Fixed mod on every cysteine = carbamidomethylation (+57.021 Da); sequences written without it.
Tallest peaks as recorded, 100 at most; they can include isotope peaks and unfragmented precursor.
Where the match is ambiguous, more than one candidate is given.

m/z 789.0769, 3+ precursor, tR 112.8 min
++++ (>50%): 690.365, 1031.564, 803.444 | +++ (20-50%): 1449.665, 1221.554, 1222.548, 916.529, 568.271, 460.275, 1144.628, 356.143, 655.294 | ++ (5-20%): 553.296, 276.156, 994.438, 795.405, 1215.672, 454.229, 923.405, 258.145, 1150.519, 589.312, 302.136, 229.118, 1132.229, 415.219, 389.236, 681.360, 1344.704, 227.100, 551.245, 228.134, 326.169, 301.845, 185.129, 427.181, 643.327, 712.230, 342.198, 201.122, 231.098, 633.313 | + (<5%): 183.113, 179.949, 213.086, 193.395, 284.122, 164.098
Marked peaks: 276.156 y2 +EK, 389.236 y3 +I, 460.275 y4 +A, 589.312 y5 +E, 690.365 y6 +T, 803.444 y7 +I, 916.529 y8 +L, 1031.564 y9 +D, 1144.628 y10 +L, 1215.672 y11 +A, 1344.704 y12 +E, 228.134 b3 +GVA, 553.296 b6 +PDI, 681.360 b7 +Q, 795.405 b8 +N, 1150.519 b11 +PEE, 1221.554 b12 +A, 1449.665 b14 +LD, 258.145 y2-H2O, 201.122 int DI-CO, 213.086 int PD, 227.100 int PE, 229.118 int DI, 231.098 int TE, 284.122 int APD, 326.169 int PDI, 342.198 int LDL, 356.143 int PEE, 415.219 int ITEA, 427.181 int PEEA, 454.229 int PDIQ, 568.271 int PDIQN, 1222.548 b12 13C
Peptide call: GVAPDIQNPEEALDLITEAIEK (almost certain, 99%)
PTMs: none; Molecular formula: C103H169N25O38; Intensity explained: 85%; Cleavages seen: 15 of 21; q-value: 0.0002; Protein match: Enolase (SMACR_00379, A0A8S8ZQ61); Species: Sordaria macrospora; Precursor neutral mass: 2364.209 Da; Residues whose order the peaks leave open: G1-A3, P4-I6, P9-E10, E21-K22

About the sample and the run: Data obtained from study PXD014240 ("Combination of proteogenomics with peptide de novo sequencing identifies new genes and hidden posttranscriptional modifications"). Sample from Sordaria macrospora. Sample conditions: strain: R19027 (wild type); genotype: wild type; genome: PRJNA391581; material: mycelium; time: 7 days; medium: BMM liquid medium; method: trypsin digestion, pH 8. The protease here was trypsin.